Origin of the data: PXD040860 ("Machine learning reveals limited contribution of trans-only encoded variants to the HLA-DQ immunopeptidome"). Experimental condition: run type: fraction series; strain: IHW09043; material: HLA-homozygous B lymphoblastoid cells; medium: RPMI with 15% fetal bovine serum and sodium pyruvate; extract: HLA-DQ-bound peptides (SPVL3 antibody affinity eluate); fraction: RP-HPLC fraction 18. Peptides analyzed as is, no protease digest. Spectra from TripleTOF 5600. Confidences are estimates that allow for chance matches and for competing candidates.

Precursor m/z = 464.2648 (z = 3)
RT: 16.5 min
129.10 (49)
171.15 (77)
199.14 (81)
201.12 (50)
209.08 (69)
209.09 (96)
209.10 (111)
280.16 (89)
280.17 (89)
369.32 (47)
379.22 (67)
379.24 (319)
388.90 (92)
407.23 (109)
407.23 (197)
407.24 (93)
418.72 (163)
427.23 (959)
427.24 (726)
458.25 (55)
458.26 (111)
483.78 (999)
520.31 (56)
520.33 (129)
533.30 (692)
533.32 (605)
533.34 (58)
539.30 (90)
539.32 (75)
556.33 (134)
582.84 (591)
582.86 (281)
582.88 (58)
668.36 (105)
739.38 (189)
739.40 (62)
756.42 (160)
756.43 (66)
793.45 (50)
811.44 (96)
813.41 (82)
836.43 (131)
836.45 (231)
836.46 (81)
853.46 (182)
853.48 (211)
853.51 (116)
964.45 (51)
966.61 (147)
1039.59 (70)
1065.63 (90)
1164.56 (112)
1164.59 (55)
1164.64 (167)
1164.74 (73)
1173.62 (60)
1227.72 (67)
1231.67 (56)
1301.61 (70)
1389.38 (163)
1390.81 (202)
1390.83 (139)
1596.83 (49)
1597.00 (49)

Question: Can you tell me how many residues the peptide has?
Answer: A total of 13 residues.

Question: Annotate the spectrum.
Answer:
y9++: 483.78
y8++: 427.23
y10++: 533.32
y11++: 582.84
y7-NH3: 739.38
y8: 853.46
y8-NH3++: 418.72
y7: 756.42
y5: 556.33
y8-NH3: 836.43
p-H2O+++: 458.26
b4-H2O: 407.23
b2-H2O: 209.09
y11+++: 388.90
y10: 1065.63
y5-NH3: 539.30
int(VV): 199.14
int(VV-CO): 171.15
b5-H2O: 520.31

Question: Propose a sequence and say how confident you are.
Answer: EPVVLPAEARRGP
Confidence: 0.99